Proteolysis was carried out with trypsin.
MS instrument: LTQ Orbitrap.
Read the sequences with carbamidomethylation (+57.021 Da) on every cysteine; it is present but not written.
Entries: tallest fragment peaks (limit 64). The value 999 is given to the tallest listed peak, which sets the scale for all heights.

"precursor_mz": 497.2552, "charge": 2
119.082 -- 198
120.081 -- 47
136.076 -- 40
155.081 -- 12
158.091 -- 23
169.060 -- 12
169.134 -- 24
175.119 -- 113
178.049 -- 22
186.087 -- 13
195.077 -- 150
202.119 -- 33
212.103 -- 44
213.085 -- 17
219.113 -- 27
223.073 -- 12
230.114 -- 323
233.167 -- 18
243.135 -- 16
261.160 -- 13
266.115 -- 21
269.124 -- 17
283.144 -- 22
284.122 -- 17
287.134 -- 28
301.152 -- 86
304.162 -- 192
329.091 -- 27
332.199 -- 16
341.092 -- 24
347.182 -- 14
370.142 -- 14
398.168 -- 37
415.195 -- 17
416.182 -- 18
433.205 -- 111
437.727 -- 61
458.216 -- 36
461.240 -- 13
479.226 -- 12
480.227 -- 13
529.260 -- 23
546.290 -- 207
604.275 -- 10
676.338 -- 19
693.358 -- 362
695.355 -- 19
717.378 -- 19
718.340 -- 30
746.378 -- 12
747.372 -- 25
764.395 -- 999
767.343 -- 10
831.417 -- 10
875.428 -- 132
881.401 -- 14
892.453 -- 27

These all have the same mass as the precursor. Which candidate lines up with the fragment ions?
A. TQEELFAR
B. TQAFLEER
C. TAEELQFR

B, which is TQAFLEER.

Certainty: 0.99
Ions assigned: 175.119: y1; 304.162: y2; 433.205: y3; 546.290: y4; 693.358: y5; 347.182: y5^2+; 764.395: y6; 892.453: y7; 230.114: b2; 301.152: b3; 158.091: y1-NH3; 287.134: y2-NH3; 415.195: y3-H2O; 416.182: y3-NH3; 529.260: y4-NH3; 676.338: y5-NH3; 746.378: y6-H2O; 747.372: y6-NH3; 875.428: y7-NH3; 437.727: y7-H2O^2+; 212.103: b2-H2O; 213.085: b2-NH3; 283.144: b3-H2O; 284.122: b3-NH3; 202.119: a2; 219.113: internal AF; 233.167: internal FL-CO; 243.135: internal LE; 261.160: internal FL; 332.199: internal AFL; 461.240: internal AFLE; 120.081: imm(F)